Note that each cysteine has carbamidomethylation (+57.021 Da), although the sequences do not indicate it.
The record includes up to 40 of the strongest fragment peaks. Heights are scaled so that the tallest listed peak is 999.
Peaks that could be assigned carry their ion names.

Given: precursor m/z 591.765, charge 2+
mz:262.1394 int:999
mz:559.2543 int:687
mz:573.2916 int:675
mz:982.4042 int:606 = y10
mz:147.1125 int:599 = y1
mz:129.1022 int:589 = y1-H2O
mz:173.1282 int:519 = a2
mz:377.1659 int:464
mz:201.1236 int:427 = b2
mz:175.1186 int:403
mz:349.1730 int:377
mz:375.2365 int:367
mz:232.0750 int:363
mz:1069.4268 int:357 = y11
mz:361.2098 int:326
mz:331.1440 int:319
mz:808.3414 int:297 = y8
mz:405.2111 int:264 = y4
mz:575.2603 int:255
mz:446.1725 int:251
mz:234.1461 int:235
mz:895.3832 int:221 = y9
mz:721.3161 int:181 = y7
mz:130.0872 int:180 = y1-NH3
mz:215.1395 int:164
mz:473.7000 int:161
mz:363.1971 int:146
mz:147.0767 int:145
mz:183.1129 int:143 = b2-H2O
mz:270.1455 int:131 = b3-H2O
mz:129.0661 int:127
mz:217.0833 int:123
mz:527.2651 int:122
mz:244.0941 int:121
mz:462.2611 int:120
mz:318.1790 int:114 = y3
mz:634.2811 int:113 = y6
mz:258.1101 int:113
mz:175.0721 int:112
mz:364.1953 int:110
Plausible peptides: {"LSSSSSNDSGNK": "very high"}
Molecular formula: C44H75N15O23
Explained intensity: 39%
Cleavages seen: 9 of 11
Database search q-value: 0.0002
Protein: Neuroblast differentiation-associated protein AHNAK (AHNAK, Q09666)
Residues: 5862-5873
Organism: Homo sapiens
Observed mass: 1181.515 Da
Order not fixed by the main ion series: N7-D8, G10-N11

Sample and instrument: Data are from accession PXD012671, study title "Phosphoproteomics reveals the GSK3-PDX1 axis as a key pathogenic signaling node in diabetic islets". Species listed for the study: Homo sapiens and Mus musculus. Proteins were cut into peptides with trypsin. Spectra were recorded on Q Exactive using HCD fragmentation.